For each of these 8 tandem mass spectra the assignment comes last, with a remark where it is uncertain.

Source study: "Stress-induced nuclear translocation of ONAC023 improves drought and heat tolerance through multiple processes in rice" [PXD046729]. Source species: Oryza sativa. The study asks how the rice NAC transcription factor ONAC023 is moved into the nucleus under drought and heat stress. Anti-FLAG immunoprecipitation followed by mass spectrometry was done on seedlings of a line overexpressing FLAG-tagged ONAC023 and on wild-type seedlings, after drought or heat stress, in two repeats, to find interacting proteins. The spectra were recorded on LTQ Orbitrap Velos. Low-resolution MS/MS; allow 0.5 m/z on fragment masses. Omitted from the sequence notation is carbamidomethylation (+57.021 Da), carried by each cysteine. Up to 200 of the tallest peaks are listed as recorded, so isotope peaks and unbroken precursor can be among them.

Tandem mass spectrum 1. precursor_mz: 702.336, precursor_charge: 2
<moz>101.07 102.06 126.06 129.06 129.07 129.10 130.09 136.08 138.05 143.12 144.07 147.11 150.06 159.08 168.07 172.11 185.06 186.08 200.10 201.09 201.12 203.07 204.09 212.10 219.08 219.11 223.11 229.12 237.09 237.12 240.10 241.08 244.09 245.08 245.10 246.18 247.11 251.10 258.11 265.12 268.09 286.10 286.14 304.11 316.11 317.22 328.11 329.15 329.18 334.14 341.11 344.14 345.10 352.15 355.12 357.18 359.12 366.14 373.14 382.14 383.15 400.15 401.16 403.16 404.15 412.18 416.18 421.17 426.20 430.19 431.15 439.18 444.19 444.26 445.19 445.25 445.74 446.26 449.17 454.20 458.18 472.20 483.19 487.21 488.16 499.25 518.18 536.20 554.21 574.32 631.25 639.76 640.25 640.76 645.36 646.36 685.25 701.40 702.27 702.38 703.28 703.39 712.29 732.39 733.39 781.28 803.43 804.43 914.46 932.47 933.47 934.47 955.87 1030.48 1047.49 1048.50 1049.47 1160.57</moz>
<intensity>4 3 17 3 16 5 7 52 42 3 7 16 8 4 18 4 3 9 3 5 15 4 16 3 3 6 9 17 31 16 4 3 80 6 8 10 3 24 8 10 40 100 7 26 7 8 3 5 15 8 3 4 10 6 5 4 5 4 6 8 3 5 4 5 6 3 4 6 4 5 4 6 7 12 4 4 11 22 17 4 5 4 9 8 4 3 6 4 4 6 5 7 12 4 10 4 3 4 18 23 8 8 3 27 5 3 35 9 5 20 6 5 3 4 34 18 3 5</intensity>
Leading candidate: no peptide assigned

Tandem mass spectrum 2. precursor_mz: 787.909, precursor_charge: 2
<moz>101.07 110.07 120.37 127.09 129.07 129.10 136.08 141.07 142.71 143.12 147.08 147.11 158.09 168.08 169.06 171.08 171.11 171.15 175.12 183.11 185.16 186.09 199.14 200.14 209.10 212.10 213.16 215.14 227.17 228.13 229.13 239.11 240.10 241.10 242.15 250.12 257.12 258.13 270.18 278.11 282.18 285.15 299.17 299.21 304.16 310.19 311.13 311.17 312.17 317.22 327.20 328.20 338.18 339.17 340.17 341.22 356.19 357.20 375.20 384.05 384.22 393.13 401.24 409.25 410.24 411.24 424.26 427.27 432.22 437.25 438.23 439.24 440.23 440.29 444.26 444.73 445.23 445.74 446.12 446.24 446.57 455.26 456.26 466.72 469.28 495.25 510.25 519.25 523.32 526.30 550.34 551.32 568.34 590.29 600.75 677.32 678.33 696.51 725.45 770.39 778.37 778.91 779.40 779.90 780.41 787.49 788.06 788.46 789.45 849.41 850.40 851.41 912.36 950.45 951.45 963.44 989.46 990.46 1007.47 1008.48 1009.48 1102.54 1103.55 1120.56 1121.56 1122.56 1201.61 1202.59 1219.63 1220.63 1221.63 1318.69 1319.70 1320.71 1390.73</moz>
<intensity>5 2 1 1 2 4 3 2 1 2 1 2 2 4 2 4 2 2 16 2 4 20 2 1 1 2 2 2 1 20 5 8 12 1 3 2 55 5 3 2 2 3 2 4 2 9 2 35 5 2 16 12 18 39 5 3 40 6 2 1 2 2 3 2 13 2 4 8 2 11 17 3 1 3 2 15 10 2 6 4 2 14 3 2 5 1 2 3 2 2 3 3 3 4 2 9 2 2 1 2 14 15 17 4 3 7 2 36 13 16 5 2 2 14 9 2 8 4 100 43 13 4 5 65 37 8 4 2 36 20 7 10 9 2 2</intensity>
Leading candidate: no confident match

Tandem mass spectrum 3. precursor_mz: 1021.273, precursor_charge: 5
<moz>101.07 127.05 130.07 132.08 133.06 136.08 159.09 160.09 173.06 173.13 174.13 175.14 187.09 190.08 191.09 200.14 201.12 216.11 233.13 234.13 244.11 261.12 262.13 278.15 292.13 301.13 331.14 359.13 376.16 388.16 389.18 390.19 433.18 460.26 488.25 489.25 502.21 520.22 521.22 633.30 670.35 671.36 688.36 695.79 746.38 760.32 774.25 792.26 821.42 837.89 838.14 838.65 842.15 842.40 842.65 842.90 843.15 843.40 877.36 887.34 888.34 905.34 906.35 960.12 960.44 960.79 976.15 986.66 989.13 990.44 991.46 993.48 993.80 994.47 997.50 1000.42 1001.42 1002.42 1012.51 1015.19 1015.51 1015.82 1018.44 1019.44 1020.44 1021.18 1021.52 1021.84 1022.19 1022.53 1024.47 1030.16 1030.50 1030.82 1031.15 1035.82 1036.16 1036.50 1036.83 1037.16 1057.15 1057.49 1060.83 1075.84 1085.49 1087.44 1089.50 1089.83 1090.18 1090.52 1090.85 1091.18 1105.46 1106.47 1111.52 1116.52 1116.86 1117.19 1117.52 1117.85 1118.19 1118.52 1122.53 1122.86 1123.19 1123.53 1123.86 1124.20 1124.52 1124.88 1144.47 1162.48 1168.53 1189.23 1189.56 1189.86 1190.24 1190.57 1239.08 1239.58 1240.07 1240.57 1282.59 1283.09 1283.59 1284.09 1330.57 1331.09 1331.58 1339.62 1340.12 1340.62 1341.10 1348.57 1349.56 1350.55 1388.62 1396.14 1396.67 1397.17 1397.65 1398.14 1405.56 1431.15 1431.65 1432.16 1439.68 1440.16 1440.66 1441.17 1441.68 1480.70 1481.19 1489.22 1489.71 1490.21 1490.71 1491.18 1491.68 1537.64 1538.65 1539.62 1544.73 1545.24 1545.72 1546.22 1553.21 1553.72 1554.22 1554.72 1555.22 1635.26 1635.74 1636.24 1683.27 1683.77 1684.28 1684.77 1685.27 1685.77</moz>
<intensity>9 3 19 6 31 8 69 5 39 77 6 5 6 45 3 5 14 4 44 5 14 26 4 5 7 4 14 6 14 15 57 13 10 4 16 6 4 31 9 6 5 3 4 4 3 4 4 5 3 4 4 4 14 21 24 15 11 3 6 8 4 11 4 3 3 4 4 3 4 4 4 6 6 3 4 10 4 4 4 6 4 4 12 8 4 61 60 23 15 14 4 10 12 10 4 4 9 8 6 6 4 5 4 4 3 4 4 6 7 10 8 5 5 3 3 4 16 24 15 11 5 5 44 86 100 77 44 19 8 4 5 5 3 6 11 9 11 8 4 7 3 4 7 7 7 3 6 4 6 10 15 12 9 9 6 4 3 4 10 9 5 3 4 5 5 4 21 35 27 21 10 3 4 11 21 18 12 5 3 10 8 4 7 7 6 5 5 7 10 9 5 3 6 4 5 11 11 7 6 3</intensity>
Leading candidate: none found

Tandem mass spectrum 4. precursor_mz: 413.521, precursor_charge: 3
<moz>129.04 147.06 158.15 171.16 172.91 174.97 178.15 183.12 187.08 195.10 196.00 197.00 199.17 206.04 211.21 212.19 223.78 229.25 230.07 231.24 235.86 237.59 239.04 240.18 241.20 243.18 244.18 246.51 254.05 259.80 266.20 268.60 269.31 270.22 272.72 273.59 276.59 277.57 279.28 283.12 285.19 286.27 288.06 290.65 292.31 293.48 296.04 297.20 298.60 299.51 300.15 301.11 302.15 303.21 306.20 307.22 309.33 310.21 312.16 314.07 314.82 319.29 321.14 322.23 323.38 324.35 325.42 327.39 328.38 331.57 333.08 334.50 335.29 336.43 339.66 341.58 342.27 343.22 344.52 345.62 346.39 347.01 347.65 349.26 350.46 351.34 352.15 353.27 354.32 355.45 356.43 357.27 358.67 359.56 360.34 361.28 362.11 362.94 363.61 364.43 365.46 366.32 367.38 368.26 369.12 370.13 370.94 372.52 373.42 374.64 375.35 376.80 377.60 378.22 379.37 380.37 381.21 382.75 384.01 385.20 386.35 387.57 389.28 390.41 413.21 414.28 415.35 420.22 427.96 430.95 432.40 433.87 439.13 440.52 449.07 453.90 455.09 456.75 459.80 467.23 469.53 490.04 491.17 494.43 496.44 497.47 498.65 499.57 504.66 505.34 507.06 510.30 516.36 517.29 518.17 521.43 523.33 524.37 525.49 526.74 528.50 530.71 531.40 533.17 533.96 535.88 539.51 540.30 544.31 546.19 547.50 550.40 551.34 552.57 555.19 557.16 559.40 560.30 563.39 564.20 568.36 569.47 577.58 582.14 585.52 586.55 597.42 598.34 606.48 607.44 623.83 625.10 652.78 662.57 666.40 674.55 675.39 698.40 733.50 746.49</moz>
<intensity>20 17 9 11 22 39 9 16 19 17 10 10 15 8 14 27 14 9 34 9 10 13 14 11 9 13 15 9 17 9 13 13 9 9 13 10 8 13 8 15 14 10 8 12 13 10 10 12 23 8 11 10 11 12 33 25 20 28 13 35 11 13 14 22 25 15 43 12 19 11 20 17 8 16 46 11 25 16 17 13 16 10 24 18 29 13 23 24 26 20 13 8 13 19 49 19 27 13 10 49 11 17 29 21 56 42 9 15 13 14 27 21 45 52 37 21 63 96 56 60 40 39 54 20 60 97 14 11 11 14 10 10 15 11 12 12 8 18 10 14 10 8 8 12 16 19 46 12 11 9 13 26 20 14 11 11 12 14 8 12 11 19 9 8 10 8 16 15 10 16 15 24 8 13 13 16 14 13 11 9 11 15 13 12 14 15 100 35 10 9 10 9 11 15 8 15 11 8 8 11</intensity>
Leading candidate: unidentified

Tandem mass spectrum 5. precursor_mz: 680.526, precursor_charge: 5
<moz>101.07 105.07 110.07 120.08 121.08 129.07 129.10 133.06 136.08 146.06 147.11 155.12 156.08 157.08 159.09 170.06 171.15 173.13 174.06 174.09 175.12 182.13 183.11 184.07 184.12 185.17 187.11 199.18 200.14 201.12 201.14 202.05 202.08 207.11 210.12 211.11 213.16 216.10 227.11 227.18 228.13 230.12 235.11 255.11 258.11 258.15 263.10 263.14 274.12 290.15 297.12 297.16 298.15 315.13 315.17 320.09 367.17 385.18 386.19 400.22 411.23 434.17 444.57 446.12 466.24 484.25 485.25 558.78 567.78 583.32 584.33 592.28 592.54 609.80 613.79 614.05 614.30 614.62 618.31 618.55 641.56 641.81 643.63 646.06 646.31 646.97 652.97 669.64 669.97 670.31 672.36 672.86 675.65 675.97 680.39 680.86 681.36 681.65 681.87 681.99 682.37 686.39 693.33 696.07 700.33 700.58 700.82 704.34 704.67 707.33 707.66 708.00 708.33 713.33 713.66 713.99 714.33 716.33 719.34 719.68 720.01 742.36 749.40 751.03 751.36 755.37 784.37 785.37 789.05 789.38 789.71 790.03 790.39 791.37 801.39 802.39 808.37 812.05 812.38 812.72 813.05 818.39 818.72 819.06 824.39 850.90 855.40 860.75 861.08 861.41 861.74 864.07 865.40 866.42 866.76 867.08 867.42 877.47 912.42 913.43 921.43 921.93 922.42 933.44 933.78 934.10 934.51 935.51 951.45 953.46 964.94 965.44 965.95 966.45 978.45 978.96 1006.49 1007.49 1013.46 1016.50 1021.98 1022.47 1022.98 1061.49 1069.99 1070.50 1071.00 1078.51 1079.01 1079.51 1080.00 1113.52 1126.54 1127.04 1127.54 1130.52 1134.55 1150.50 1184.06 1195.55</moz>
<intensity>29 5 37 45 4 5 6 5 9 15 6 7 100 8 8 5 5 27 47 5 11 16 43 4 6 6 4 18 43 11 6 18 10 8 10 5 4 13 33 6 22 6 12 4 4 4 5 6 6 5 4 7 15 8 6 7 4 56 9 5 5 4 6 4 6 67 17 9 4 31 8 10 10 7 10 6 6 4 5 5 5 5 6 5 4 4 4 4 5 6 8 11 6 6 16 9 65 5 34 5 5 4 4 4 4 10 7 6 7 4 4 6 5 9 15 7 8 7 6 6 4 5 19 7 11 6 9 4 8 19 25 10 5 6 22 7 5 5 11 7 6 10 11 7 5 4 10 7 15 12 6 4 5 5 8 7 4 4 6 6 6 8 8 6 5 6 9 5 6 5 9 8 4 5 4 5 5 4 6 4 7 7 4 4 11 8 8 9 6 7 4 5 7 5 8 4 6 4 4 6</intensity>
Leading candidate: no peptide assigned

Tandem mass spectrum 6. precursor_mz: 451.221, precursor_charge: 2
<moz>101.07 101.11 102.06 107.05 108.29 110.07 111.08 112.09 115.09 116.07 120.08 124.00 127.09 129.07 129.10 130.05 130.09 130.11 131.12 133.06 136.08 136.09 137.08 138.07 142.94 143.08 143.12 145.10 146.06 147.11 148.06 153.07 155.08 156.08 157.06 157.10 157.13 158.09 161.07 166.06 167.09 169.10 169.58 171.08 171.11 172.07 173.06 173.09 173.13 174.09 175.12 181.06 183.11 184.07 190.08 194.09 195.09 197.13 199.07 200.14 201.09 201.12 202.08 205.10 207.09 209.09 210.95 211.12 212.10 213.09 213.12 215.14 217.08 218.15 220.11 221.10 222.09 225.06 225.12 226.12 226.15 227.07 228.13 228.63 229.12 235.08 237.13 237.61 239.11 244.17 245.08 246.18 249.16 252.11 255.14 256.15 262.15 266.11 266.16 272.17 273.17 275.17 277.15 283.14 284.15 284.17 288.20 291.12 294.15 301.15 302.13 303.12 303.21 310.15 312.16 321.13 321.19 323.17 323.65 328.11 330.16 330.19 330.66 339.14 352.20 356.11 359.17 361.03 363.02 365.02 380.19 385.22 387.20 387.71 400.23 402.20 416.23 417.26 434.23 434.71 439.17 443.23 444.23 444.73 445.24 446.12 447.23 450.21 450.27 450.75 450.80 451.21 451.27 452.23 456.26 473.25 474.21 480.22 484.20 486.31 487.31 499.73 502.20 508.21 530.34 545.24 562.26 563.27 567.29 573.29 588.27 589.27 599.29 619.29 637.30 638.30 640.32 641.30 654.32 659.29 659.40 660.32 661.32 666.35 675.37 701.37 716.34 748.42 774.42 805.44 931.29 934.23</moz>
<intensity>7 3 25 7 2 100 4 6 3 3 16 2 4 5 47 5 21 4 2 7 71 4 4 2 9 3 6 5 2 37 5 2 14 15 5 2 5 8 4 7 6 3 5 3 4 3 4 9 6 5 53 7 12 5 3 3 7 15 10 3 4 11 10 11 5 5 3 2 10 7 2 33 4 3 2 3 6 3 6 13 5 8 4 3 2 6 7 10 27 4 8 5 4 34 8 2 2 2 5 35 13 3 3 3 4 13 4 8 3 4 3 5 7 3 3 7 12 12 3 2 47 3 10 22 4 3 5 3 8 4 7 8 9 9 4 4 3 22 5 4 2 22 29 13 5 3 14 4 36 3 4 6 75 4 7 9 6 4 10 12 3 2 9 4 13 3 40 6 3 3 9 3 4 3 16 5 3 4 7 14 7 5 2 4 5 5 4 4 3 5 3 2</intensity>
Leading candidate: no peptide assigned

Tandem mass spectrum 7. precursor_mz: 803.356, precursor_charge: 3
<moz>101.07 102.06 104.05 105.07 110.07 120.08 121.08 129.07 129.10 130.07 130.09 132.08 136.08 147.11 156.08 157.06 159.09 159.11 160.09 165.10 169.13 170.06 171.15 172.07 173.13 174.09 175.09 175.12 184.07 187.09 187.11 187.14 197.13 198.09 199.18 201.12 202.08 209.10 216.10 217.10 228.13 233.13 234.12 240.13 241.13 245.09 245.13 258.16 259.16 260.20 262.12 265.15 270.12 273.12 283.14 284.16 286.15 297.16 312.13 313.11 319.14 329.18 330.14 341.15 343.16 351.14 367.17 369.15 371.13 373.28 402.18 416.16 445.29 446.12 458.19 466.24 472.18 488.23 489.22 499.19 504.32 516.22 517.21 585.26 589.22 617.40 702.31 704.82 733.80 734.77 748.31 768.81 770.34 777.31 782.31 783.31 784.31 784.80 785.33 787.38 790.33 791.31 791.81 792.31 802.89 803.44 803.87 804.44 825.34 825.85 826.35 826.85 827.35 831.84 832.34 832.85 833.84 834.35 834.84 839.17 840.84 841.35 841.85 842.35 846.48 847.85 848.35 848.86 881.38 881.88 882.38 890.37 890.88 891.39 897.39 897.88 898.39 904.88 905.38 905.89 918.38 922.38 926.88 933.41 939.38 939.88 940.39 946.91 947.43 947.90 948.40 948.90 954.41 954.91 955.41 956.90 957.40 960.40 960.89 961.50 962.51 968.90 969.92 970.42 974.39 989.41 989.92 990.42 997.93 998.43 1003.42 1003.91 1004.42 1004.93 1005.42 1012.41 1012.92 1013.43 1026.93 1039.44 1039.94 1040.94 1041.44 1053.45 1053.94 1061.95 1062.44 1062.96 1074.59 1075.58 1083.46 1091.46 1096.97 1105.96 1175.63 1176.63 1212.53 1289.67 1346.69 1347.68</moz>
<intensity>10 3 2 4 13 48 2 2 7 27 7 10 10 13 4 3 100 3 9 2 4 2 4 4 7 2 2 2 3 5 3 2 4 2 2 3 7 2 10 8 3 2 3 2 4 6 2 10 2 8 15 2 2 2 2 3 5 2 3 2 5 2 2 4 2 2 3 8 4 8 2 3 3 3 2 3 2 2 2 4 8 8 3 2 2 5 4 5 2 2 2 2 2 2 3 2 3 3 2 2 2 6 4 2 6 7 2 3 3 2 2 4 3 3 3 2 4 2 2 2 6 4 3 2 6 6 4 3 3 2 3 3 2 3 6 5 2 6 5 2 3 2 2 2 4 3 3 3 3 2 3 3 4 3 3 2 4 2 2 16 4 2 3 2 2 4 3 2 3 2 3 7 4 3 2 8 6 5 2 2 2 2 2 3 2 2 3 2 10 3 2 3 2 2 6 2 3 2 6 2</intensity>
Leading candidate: not identified

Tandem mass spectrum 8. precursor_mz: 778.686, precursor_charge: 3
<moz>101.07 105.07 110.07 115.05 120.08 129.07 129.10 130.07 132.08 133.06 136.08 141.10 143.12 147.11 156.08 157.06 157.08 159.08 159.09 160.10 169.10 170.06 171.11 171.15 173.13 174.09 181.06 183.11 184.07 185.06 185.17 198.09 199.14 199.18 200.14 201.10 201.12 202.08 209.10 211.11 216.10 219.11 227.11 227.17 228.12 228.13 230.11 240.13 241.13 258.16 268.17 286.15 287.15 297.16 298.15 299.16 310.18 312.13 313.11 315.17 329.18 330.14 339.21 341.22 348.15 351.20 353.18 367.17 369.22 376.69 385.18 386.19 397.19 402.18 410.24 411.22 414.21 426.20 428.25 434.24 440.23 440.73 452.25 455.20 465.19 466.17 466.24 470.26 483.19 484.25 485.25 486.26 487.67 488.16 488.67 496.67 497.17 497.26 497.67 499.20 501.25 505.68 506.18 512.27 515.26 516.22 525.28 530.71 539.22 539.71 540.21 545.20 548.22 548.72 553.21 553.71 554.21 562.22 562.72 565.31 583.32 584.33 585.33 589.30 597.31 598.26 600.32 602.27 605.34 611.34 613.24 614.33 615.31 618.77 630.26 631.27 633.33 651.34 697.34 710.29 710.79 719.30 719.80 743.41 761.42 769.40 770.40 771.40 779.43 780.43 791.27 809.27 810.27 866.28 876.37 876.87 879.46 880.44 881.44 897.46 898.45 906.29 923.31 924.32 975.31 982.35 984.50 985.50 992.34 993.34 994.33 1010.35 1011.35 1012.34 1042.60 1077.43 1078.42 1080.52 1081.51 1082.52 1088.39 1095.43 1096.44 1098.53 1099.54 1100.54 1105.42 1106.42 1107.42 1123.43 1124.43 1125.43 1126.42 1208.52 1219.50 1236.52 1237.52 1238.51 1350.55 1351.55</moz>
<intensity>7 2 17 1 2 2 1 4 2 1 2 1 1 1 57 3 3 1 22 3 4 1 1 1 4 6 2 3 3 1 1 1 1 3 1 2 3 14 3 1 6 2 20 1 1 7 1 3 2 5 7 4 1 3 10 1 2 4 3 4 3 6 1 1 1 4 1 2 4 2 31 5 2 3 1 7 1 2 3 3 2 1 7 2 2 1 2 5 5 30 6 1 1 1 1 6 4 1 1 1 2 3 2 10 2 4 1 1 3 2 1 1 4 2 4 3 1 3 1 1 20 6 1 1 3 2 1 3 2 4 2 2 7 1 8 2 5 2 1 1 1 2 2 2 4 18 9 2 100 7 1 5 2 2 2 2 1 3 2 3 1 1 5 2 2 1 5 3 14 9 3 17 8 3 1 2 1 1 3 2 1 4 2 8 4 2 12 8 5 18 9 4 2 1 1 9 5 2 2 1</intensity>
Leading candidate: QQETLQGTDNLPETQTRS[Phospho]AH
Confidence in the match: 0.65
Also possible: QQETLQGTDNLPETQT[Phospho]RSAH, probability 0.20; QQETLQGTDNLPET[Phospho]QTRSAH, probability 0.05
Peak labels under the best match:
156.08 y1+
227.11 y2+
651.34 y5+
880.44 y7+
1219.50 y10+
600.32 b5+
452.25 y4-H3PO4+
553.21 y5-H3PO4+
633.33 y5-H2O+
992.34 y8-NH3+
470.26 b4-NH3+
583.32 b5-NH3+
984.50 b9-NH3+
769.40 b14-H2O++
101.07 a1+
110.07 Imm-H
584.33 b5-NH3+ isotope
881.44 y7+ isotope
985.50 b9-NH3+ isotope
993.34 y8-NH3+ isotope